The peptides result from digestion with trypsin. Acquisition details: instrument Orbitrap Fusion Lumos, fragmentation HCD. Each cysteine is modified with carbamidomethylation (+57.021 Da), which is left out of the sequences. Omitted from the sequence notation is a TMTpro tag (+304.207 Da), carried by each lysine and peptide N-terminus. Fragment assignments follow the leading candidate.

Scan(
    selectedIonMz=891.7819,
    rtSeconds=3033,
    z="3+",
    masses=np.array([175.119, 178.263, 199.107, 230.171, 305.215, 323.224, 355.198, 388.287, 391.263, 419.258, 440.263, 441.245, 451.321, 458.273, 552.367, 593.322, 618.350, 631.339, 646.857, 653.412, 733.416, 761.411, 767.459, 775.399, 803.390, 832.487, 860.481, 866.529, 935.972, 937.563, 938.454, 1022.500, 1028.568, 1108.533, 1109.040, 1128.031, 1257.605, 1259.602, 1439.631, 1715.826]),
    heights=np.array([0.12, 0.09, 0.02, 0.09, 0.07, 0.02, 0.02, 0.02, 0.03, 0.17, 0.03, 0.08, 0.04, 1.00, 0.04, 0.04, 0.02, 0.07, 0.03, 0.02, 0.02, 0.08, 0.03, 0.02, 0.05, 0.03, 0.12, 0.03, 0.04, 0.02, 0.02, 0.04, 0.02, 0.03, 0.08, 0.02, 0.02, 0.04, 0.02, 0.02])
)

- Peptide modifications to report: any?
  Nope.

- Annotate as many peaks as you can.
  175.119: y1; 305.215: intact tag; 391.263: a1; 419.258: b1; 440.263: y4-H2O; 441.245: y4-NH3; 458.273: y4; 618.350: b6^2; 631.339: b3; 646.857: b7^2; 775.399: y7; 803.390: b5; 935.972: y13^2; 938.454: y8; 1108.533: b14^2; 1109.040: b14^2 M+1; 1128.031: y17^2

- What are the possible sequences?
  NPDGDKGPWCYTTDPSVR [near certain]

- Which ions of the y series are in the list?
  y1, y4, y7, y8, y13 and y17.

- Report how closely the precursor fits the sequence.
  The m/z should be 891.7789 in theory, so the error is +3.3 ppm.

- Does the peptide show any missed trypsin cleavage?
  The chain stayed uncut after K6, which makes 1.